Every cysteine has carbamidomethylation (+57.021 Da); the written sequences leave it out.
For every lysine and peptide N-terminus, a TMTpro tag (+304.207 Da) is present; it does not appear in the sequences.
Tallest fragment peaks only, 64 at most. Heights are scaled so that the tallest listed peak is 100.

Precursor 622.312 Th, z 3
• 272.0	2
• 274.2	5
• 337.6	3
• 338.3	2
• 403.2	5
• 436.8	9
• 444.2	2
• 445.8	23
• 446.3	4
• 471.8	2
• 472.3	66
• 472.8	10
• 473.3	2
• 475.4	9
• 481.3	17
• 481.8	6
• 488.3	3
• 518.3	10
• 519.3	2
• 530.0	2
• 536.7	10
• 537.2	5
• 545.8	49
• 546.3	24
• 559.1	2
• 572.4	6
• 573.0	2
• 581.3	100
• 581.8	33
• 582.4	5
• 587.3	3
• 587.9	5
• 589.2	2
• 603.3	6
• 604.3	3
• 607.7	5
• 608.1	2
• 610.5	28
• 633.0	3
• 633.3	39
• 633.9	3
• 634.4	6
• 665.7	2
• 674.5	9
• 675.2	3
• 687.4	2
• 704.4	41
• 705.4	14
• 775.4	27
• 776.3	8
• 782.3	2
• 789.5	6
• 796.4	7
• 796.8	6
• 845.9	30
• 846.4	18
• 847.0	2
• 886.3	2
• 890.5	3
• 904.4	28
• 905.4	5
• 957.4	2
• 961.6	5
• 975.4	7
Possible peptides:
1. AVAGADTAEAADDEVR [firm]
Molecular formula: C70[13C]7H126N20[15N]2O31; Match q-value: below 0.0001; Organism: Streptomyces formicae; Measured neutral mass: 1863.914 Da; Residues whose order the peaks leave open: A1-V2
Ions assigned:
mz,ion
274.2,y2
403.2,y3
445.8,b7^2
472.3,b8-H2O^2
475.4,b2
481.3,b8^2
488.3,y9^2
518.3,y4
519.3,y4 iso1
536.7,b9-H2O^2
545.8,b9^2
546.3,b3
581.3,b10^2
603.3,b4
604.3,b4 iso1
633.3,y5
674.5,b5
704.4,y6
705.4,y6 iso1
775.4,y7
776.3,y7 iso1
789.5,b6
796.4,b14^2
845.9,b15^2
890.5,b7
904.4,y8
905.4,y8 iso1
961.6,b8
975.4,y9

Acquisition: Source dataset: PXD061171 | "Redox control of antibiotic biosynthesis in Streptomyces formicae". The material is from Streptomyces formicae. The sample: material: whole-cell biomass; medium: SFM agar; time: 5 days growth. The peptides result from digestion with trypsin. MS instrument: Orbitrap Eclipse | fragmentation: CID. Fragment tolerance: 0.5 m/z.